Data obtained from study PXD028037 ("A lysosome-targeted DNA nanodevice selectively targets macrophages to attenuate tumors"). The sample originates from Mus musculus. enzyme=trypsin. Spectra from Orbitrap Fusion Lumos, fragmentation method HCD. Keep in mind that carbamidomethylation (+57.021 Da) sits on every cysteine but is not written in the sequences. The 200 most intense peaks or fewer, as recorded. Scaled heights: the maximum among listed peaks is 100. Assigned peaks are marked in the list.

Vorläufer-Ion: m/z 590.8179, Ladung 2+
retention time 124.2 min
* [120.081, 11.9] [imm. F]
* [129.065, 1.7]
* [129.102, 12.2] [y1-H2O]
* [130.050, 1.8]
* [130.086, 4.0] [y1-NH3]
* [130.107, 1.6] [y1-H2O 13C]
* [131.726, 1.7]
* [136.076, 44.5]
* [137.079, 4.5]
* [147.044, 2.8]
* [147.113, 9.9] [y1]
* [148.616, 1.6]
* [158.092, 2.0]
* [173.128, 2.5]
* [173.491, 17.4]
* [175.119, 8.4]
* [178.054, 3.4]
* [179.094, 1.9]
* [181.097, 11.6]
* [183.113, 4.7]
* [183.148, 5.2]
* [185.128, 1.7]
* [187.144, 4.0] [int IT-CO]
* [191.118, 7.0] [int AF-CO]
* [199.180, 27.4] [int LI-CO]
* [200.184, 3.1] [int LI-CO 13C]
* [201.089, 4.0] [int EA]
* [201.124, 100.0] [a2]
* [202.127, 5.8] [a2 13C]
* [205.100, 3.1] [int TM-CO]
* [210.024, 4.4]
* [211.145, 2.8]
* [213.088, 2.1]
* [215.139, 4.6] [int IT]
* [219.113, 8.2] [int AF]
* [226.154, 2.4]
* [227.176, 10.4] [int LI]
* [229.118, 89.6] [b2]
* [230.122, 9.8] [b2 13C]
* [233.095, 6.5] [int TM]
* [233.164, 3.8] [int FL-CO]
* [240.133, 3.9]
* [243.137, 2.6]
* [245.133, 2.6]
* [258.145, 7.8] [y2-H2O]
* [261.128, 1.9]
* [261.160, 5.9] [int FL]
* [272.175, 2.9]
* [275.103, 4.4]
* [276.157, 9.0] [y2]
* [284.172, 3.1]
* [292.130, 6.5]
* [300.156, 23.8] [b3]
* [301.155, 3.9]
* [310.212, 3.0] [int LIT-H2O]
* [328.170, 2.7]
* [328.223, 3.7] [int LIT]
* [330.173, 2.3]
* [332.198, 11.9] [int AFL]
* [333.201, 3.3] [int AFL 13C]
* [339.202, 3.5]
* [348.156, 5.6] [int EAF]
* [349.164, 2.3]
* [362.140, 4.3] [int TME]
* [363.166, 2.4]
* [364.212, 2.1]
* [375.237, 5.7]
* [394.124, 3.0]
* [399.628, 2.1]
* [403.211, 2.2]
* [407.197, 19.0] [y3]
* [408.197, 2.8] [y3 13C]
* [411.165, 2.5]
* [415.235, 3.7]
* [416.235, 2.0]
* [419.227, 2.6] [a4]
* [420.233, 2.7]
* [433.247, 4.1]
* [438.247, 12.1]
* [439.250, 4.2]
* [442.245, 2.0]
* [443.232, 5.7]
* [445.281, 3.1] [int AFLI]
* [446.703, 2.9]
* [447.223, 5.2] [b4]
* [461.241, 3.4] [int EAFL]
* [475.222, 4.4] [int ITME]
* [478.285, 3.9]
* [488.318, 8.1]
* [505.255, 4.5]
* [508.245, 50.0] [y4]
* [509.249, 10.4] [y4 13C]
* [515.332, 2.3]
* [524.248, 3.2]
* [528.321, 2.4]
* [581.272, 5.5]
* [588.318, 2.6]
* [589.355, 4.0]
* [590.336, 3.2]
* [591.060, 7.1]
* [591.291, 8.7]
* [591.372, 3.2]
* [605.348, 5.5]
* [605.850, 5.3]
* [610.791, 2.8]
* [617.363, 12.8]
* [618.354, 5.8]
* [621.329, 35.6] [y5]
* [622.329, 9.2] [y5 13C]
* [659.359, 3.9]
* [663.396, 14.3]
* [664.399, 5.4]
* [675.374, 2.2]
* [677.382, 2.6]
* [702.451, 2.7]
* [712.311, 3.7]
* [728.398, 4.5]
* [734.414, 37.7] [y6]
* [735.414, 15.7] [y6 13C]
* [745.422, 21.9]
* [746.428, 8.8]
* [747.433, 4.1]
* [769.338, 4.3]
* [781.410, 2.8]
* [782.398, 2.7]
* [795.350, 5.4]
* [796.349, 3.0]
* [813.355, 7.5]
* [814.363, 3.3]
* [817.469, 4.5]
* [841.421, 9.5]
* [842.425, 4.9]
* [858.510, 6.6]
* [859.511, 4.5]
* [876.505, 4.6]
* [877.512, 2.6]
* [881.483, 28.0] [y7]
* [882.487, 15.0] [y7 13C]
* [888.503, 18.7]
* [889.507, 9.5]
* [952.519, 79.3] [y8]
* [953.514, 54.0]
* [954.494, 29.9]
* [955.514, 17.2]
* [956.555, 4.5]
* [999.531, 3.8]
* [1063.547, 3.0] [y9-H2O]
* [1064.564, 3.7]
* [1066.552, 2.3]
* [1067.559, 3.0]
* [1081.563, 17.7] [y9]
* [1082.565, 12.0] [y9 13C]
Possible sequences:
1. VEAFLITMEK [99%]
PTMs: none | Monoisotopic mass: 1179.6209 Da | Intensity explained: 55% | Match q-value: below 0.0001 | Organism: Mus musculus | Order not shown by the fragments: none
Probably co-isolated: SGHELGMTPLQELSLR/3 at m/z 589.97, with 175.119 [y1], 375.237 [y3], 411.165 [b4], 488.318 [y4], 524.248 [b5], 581.272 [b6], 617.363 [y5], 712.311 [b7], 745.422 [y6], 813.355 [b8], 858.510 [y7]